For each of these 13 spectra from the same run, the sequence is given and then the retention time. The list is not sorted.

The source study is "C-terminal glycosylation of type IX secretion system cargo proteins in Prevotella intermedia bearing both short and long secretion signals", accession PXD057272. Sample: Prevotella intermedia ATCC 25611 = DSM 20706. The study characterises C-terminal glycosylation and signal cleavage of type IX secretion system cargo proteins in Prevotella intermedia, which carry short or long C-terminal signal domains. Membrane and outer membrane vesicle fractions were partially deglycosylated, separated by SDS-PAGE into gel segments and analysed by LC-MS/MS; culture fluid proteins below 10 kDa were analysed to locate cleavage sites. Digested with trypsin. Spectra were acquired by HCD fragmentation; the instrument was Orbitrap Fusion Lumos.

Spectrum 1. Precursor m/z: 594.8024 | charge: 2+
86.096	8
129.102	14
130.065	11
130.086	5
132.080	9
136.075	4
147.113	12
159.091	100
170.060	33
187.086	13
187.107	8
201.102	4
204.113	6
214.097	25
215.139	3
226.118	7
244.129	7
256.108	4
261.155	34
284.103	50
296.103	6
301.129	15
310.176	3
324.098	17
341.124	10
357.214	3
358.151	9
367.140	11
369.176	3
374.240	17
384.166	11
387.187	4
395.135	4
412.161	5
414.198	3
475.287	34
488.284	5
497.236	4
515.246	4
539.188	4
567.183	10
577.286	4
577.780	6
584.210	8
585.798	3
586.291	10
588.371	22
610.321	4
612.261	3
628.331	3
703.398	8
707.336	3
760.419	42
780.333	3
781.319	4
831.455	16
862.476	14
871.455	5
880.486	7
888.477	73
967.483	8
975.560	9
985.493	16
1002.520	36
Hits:
  WNGAGDITLNK 99%
Annotated peaks: 86.096 = imm. L/I, 129.102 = y1-H2O, 130.086 = y1-NH3, 147.113 = y1, 159.091 = imm. W, 215.139 = internal IT, 244.129 = y2-NH3, 261.155 = y2, 284.103 = b2-NH3, 301.129 = b2, 341.124 = b3-NH3, 357.214 = y3-NH3, 358.151 = b3, 374.240 = y3, 387.187 = internal GDIT, 412.161 = b4-NH3, 475.287 = y4, 584.210 = b6-NH3, 585.798 = parent-H2O(2+), 586.291 = parent-NH3(2+), 588.371 = y5, 703.398 = y6, 760.419 = y7, 831.455 = y8, 871.455 = y9-NH3, 888.477 = y9, 985.493 = y10-NH3, 1002.520 = y10
Eluted at 33.7 min

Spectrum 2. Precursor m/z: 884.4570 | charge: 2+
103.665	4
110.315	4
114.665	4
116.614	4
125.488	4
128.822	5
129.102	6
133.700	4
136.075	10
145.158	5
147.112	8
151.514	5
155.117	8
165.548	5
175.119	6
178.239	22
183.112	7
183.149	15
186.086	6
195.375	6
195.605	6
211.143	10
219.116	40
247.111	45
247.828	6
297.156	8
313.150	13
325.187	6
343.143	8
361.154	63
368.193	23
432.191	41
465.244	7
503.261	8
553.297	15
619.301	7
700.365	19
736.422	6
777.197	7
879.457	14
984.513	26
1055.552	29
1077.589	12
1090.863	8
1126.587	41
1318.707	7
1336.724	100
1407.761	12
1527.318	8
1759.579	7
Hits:
  M[Oxidation]VNAPIAAGNLFTGTFK 99%
Annotated peaks: 129.102 = y1-H2O, 147.112 = y1, 183.112 = b2-CH4SO, 183.149 = internal PI-CO, 186.086 = internal NA, 211.143 = internal PI, 219.116 = a2, 247.111 = b2, 297.156 = b3-CH4SO, 343.143 = b3-H2O, 361.154 = b3, 368.193 = b4-CH4SO, 432.191 = b4, 465.244 = b5-CH4SO, 553.297 = y5, 700.365 = y6, 984.513 = y9, 1055.552 = y10, 1126.587 = y11, 1318.707 = y13-H2O, 1336.724 = y13, 1407.761 = y14
Eluted at 47.9 min

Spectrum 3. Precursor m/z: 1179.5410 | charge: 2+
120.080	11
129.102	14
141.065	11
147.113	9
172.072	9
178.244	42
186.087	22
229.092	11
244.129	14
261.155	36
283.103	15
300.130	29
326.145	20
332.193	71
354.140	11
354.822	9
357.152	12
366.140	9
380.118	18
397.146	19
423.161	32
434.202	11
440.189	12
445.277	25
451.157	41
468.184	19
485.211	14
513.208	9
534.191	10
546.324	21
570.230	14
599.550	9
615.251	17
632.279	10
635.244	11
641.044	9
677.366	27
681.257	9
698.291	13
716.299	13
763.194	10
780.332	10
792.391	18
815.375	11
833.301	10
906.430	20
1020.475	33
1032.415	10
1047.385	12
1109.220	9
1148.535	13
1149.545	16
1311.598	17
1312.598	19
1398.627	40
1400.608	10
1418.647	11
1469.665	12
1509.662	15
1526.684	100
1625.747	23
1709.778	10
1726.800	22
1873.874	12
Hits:
  NANGGAFTVGASYQNNDMTIANK 99%
Annotated peaks: 120.080 = imm. F, 129.102 = y1-H2O, 147.113 = y1, 172.072 = internal NG, 186.087 = b2, 229.092 = internal NN, 244.129 = y2-NH3, 261.155 = y2, 283.103 = b3-NH3, 300.130 = b3, 332.193 = y3, 357.152 = b4, 397.146 = b5-NH3, 445.277 = y4, 468.184 = b6-NH3, 485.211 = b6, 546.324 = y5, 615.251 = b7-NH3, 632.279 = b7, 677.366 = y6, 716.299 = b8-NH3, 792.391 = y7, 906.430 = y8, 1020.475 = y9, 1148.535 = y10, 1149.545 = y10 iso1, 1311.598 = y11, 1312.598 = y11 iso1, 1398.627 = y12, 1469.665 = y13, 1509.662 = y14-NH3, 1526.684 = y14, 1625.747 = y15, 1709.778 = y16-NH3, 1726.800 = y16, 1873.874 = y17
Eluted at 38.3 min

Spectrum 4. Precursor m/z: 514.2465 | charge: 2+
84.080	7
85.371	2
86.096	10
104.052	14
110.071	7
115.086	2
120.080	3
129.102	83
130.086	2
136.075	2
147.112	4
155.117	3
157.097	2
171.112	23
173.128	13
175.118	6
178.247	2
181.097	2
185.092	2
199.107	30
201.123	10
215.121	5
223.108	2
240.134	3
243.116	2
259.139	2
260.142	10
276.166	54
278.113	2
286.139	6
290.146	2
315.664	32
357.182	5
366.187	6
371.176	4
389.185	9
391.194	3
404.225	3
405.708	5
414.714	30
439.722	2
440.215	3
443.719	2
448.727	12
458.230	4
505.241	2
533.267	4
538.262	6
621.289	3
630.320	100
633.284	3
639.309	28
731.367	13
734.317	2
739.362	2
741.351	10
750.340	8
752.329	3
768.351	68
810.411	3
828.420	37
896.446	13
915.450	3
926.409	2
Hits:
  MKETFDTR 99%
Annotated peaks: 84.080 = imm. K-NH3, 104.052 = imm. M, 120.080 = imm. F, 175.118 = y1, 243.116 = b2-NH3, 259.139 = y2-NH3, 260.142 = b2, 276.166 = y2, 371.176 = b3-H2O, 389.185 = b3, 391.194 = y3, 439.722 = y7-H2O(2+), 440.215 = y7-NH3(2+), 448.727 = y7(2+), 505.241 = parent-H2O(2+), 538.262 = y4, 639.309 = y5, 734.317 = b6-H2O, 750.340 = y6-H2O, 752.329 = b6, 768.351 = y6, 896.446 = y7
Eluted at 22.0 min

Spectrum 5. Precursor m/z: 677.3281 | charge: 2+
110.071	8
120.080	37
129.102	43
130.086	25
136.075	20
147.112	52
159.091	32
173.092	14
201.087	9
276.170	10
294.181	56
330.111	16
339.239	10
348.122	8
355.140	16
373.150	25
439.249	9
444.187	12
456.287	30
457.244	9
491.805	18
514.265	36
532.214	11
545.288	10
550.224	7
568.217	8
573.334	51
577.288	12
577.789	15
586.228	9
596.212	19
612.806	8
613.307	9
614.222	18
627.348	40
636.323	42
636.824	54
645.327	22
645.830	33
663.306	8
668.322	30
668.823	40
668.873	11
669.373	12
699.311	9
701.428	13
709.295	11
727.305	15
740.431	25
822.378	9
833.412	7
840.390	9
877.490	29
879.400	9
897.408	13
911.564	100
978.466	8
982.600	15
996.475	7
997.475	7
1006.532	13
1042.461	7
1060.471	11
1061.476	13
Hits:
  EAM[Oxidation]EHILGYFK 99%
Annotated peaks: 110.071 = imm. H, 120.080 = imm. F, 129.102 = y1-H2O, 130.086 = y1-NH3, 136.075 = imm. Y, 147.112 = y1, 173.092 = a2, 201.087 = b2, 276.170 = y2-H2O, 294.181 = y2, 330.111 = b3-H2O, 348.122 = b3, 439.249 = y7(2+), 457.244 = y3, 514.265 = y4, 545.288 = y9-CH4SO(2+), 550.224 = b5-CH4SO, 577.288 = y9(2+), 577.789 = y9(2+) iso1, 586.228 = a5, 596.212 = b5-H2O, 612.806 = y10(2+), 613.307 = y10(2+) iso1, 614.222 = b5, 627.348 = y5, 645.327 = parent-CH4SO(2+), 645.830 = parent-CH4SO(2+) iso1, 663.306 = b6-CH4SO, 668.322 = parent-H2O(2+), 668.823 = parent-H2O(2+) iso1, 699.311 = a6, 709.295 = b6-H2O, 727.305 = b6, 740.431 = y6, 822.378 = b7-H2O, 833.412 = b8-CH4SO, 840.390 = b7, 877.490 = y7, 879.400 = b8-H2O, 897.408 = b8, 996.475 = b9-CH4SO, 997.475 = b9-CH4SO iso1, 1006.532 = y8, 1042.461 = b9-H2O, 1060.471 = b9, 1061.476 = b9 iso1
Eluted at 34.5 min

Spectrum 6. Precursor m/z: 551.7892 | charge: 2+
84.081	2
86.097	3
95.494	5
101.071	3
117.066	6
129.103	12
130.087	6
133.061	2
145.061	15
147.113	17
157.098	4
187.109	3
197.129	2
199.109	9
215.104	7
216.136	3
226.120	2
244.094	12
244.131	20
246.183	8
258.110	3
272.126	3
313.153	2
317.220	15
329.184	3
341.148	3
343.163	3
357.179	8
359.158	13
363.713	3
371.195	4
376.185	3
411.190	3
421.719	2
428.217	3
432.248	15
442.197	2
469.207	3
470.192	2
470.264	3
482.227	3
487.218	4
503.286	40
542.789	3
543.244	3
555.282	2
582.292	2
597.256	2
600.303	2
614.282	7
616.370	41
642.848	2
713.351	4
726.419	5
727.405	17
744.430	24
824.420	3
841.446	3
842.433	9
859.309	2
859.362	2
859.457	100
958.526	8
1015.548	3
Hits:
  SGVDQLADAVK 99%
Annotated peaks: 84.081 = imm. K-NH3, 86.097 = imm. L/I, 101.071 = imm. Q, 117.066 = a2, 129.103 = y1-H2O, 130.087 = y1-NH3, 145.061 = b2, 147.113 = y1, 157.098 = internal GV, 187.109 = internal VD-CO, 215.104 = internal VD, 216.136 = a3, 226.120 = b3-H2O, 244.094 = internal DQ, 244.131 = b3, 246.183 = y2, 258.110 = internal ADA, 272.126 = internal GVD, 317.220 = y3, 341.148 = b4-H2O, 343.163 = internal VDQ, 357.179 = internal DQL, 359.158 = b4, 363.713 = y7-H2O(2+), 371.195 = internal LADA, 421.719 = y8-NH3(2+), 428.217 = internal DQLA, 432.248 = y4, 469.207 = b5-H2O, 470.192 = b5-NH3, 487.218 = b5, 503.286 = y5, 542.789 = parent-H2O(2+), 582.292 = b6-H2O, 600.303 = b6, 616.370 = y6, 726.419 = y7-H2O, 727.405 = y7-NH3, 744.430 = y7, 841.446 = y8-H2O, 842.433 = y8-NH3, 859.457 = y8, 958.526 = y9, 1015.548 = y10
Eluted at 34.6 min

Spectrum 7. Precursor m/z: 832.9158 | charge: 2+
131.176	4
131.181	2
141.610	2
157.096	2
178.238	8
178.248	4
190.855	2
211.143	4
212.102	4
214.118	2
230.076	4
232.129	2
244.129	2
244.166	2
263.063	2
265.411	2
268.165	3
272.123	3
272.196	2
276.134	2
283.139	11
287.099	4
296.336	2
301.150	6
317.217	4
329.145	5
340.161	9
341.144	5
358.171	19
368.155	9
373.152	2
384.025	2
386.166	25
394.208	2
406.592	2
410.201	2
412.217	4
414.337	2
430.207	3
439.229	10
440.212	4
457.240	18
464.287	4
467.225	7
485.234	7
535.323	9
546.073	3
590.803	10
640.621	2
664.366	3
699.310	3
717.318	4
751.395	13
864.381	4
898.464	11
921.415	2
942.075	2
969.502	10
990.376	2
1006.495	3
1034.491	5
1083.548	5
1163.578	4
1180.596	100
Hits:
  VGGDGVPNAFSEAFGIK 99%
Annotated peaks: 157.096 = b2, 212.102 = internal PN, 214.118 = b3, 230.076 = internal GGD, 272.123 = internal DGV, 276.134 = internal AFG, 283.139 = internal PNA, 287.099 = internal GGDG, 301.150 = a4, 317.217 = y3, 329.145 = b4, 358.171 = a5, 368.155 = b5-H2O, 386.166 = b5, 430.207 = internal PNAF, 457.240 = a6, 464.287 = y4, 467.225 = b6-H2O, 485.234 = b6, 535.323 = y5, 590.803 = y11(2+), 664.366 = y6, 751.395 = y7, 898.464 = y8, 969.502 = y9, 1083.548 = y10, 1163.578 = y11-NH3, 1180.596 = y11
Eluted at 50.5 min

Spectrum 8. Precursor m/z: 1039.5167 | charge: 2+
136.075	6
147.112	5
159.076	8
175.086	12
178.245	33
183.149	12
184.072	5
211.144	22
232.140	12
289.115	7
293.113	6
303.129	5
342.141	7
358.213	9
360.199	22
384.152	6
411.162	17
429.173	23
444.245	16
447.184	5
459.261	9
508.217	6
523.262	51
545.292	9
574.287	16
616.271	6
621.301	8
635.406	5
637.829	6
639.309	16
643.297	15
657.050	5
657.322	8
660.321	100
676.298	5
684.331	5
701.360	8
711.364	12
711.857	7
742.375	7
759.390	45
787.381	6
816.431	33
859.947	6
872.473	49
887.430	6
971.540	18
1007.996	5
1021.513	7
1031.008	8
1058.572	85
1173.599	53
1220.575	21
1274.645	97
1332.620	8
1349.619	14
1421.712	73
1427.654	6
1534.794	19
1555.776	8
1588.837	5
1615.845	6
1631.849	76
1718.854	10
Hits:
  GTGSGSPLFTDSVLVHYQGR 99%
Annotated peaks: 136.075 = imm. Y, 159.076 = b2, 183.149 = internal PL-CO, 211.144 = internal PL, 232.140 = y2, 289.115 = internal GSGS, 303.129 = b4, 342.141 = b5-H2O, 358.213 = internal PLF, 360.199 = y3, 429.173 = b6-H2O, 447.184 = b6, 459.261 = internal PLFT, 523.262 = y4, 574.287 = internal PLFTD, 637.829 = y11(2+), 639.309 = b8-H2O, 643.297 = y5-NH3, 657.322 = b8, 660.321 = y5, 711.364 = y12(2+), 759.390 = y6, 816.431 = y14(2+), 859.947 = y15(2+), 872.473 = y7, 887.430 = b10-H2O, 971.540 = y8, 1031.008 = parent-NH3(2+), 1058.572 = y9, 1173.599 = y10, 1274.645 = y11, 1421.712 = y12, 1534.794 = y13, 1555.776 = b16, 1631.849 = y14, 1718.854 = b17
Eluted at 41.6 min

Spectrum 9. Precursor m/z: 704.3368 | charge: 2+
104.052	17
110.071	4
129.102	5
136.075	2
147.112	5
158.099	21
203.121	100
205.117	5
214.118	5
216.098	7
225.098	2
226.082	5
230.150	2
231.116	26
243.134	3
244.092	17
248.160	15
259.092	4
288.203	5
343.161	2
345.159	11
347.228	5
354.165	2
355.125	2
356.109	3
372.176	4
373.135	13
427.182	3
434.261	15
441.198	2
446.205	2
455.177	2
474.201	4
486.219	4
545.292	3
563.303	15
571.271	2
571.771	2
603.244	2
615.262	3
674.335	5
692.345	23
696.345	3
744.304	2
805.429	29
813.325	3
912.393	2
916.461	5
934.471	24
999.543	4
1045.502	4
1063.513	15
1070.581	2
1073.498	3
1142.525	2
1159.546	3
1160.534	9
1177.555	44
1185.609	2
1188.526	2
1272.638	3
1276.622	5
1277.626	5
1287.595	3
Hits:
  MVNEELEESVTK 99%
Annotated peaks: 104.052 = imm. M, 129.102 = y1-H2O, 147.112 = y1, 203.121 = a2, 214.118 = internal VN, 216.098 = internal NE-CO, 226.082 = internal NE-H2O, 230.150 = y2-H2O, 231.116 = b2, 243.134 = internal EL, 244.092 = internal NE, 248.160 = y2, 259.092 = internal EE, 343.161 = internal VNE, 345.159 = b3, 347.228 = y3, 354.165 = internal EEL-H2O, 355.125 = internal NEE-H2O, 372.176 = internal EEL, 373.135 = internal NEE, 434.261 = y4, 446.205 = a4, 474.201 = b4, 486.219 = internal NEEL, 545.292 = y5-H2O, 563.303 = y5, 603.244 = b5, 674.335 = y6-H2O, 692.345 = y6, 805.429 = y7, 916.461 = y8-H2O, 934.471 = y8, 1045.502 = y9-H2O, 1063.513 = y9, 1159.546 = y10-H2O, 1177.555 = y10, 1276.622 = y11, 1277.626 = y11 iso1
Eluted at 32.4 min

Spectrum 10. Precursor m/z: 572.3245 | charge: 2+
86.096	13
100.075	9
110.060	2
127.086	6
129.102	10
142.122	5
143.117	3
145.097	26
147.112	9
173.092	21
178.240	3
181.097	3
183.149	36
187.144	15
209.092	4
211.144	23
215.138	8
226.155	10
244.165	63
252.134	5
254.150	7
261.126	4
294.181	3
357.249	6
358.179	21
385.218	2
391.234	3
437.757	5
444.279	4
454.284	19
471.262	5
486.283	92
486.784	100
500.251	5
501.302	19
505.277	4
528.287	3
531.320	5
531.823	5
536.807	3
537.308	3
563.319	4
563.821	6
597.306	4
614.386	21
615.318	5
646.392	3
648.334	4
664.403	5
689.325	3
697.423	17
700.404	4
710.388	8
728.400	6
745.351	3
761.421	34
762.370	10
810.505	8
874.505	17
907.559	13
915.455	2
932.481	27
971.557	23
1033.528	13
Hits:
  ATPLM[Oxidation]IGSLPK 99%
Annotated peaks: 86.096 = imm. L/I, 129.102 = y1-H2O, 145.097 = a2, 147.112 = y1, 173.092 = b2, 183.149 = internal PL-CO, 211.144 = internal PL, 226.155 = y2-H2O, 244.165 = y2, 252.134 = b3-H2O, 261.126 = internal LM[Oxidation], 357.249 = y3, 358.179 = internal PLM[Oxidation], 437.757 = y8(2+), 444.279 = y4, 454.284 = y9-CH4SO(2+), 471.262 = internal PLM[Oxidation]I, 486.283 = y9(2+), 486.784 = y9(2+) iso1, 501.302 = y5, 528.287 = internal PLM[Oxidation]IG, 536.807 = y10(2+), 537.308 = y10(2+) iso1, 563.319 = parent-H2O(2+), 614.386 = y6, 615.318 = internal PLM[Oxidation]IGS, 697.423 = y7-CH4SO, 761.421 = y7, 810.505 = y8-CH4SO, 874.505 = y8, 907.559 = y9-CH4SO, 971.557 = y9
Eluted at 38.4 min

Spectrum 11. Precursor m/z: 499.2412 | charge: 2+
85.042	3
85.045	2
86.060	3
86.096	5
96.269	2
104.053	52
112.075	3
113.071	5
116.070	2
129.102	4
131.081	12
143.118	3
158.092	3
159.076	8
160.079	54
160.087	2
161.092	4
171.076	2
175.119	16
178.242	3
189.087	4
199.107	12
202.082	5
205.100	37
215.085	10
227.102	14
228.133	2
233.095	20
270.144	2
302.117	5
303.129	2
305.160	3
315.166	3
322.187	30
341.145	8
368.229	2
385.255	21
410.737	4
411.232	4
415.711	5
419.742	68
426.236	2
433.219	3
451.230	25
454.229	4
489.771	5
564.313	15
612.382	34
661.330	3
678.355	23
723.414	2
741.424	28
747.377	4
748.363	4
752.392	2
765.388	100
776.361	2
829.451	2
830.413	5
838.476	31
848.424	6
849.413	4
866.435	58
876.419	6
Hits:
  MTSNIEFR 99%
Annotated peaks: 86.096 = imm. L/I, 104.053 = imm. M, 158.092 = y1-NH3, 161.092 = internal TS-CO, 171.076 = internal TS-H2O, 175.119 = y1, 189.087 = internal TS, 202.082 = internal SN, 205.100 = a2, 215.085 = b2-H2O, 228.133 = internal NI, 233.095 = b2, 302.117 = b3-H2O, 303.129 = internal TSN, 305.160 = y2-NH3, 315.166 = internal SNI, 322.187 = y2, 433.219 = y3-H2O, 451.230 = y3, 564.313 = y4, 661.330 = y5-NH3, 678.355 = y5, 747.377 = y6-H2O, 748.363 = y6-NH3, 765.388 = y6, 848.424 = y7-H2O, 849.413 = y7-NH3, 866.435 = y7
Likely interfering peptide: GTPENLPIR/2 at m/z 498.78, with 159.076 = b2, 385.255 = y3, 612.382 = y5, 741.424 = y6, 838.476 = y7
Eluted at 29.9 min

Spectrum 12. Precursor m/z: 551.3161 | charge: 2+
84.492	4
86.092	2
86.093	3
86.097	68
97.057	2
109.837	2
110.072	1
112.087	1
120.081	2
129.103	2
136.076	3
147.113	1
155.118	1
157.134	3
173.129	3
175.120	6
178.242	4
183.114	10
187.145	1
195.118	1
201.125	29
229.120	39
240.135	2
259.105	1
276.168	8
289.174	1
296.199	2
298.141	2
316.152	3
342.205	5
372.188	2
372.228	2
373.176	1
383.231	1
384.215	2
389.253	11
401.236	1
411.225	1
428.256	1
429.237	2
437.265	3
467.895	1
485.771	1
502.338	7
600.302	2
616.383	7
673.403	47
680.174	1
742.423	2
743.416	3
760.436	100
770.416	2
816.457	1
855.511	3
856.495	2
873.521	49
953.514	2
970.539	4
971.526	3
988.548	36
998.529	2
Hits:
  LDLSGNLLTR 99%
Annotated peaks: 86.097 = imm. L/I, 112.087 = imm. R-NH3, 175.120 = y1, 201.125 = a2, 229.120 = b2, 259.105 = internal SGN, 276.168 = y2, 298.141 = internal DLS-H2O, 316.152 = internal DLS, 342.205 = b3, 372.188 = internal LSGN, 372.228 = y3-NH3, 373.176 = internal DLSG, 389.253 = y3, 411.225 = b4-H2O, 428.256 = y8-H2O(2+), 429.237 = b4, 437.265 = y8(2+), 485.771 = y9-H2O(2+), 502.338 = y4, 600.302 = b6, 616.383 = y5, 673.403 = y6, 742.423 = y7-H2O, 743.416 = y7-NH3, 760.436 = y7, 855.511 = y8-H2O, 856.495 = y8-NH3, 873.521 = y8, 970.539 = y9-H2O, 971.526 = y9-NH3, 988.548 = y9
Eluted at 42.8 min

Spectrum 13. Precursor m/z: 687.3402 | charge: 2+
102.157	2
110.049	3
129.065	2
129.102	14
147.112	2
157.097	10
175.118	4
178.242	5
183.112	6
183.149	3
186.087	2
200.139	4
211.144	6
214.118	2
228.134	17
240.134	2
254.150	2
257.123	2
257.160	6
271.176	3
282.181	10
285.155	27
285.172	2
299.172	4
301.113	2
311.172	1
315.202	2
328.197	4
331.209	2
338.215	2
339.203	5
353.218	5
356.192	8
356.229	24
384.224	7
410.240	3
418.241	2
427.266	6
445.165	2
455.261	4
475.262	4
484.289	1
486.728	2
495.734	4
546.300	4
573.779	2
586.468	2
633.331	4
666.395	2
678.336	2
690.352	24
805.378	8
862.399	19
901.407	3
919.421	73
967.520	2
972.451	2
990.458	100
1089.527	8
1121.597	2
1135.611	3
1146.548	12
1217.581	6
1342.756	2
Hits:
  GVAGVAGGDGSAGSGVR 99%
Annotated peaks: 129.065 = internal AG, 129.102 = a2, 157.097 = b2, 175.118 = y1, 186.087 = internal AGG, 200.139 = a3, 228.134 = b3, 257.160 = y2-NH3, 285.155 = b4, 299.172 = internal AGVA, 301.113 = internal AGGD, 331.209 = y3, 356.229 = a5, 384.224 = b5, 418.241 = y4, 427.266 = a6, 455.261 = b6, 475.262 = y5, 486.728 = y12-H2O(2+), 495.734 = y12(2+), 546.300 = y6, 573.779 = y14(2+), 633.331 = y7, 678.336 = parent-H2O(2+), 690.352 = y8, 805.378 = y9, 862.399 = y10, 901.407 = y11-H2O, 919.421 = y11, 972.451 = y12-H2O, 990.458 = y12, 1089.527 = y13, 1146.548 = y14, 1217.581 = y15
Eluted at 24.7 min